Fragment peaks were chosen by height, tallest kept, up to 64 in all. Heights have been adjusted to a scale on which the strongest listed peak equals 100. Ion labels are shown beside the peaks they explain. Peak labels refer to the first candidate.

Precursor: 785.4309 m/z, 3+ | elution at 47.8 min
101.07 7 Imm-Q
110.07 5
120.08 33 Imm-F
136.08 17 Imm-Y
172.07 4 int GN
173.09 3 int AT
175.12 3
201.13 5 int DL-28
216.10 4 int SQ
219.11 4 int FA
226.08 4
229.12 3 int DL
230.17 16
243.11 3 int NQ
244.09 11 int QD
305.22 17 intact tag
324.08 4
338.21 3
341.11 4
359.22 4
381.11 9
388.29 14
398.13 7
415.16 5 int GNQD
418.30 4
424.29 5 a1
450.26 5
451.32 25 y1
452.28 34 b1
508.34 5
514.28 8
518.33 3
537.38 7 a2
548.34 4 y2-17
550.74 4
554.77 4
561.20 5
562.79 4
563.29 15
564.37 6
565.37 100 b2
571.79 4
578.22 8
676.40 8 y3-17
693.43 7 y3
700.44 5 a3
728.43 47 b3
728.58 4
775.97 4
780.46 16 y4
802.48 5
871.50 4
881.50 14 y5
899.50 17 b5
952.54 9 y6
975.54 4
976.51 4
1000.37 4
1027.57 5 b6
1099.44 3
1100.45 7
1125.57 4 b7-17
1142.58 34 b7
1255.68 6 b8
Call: (+304.21)-FIYGNQDLFATSQNK(+304.21)
Match confidence: 99%
Next best: nothing close
Modifications: a TMTpro tag on the N-terminus and a TMTpro tag on K15; Precursor error: +6.2 ppm; Bond coverage: 12 of 14; Species: Mus musculus; Neutral mass: 2353.271 Da

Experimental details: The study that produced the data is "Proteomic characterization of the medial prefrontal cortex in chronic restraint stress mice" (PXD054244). Species: Mus musculus. Sample details: material: medial prefrontal cortex. Proteins were cut into peptides with trypsin. The instrument used was Orbitrap Fusion Lumos.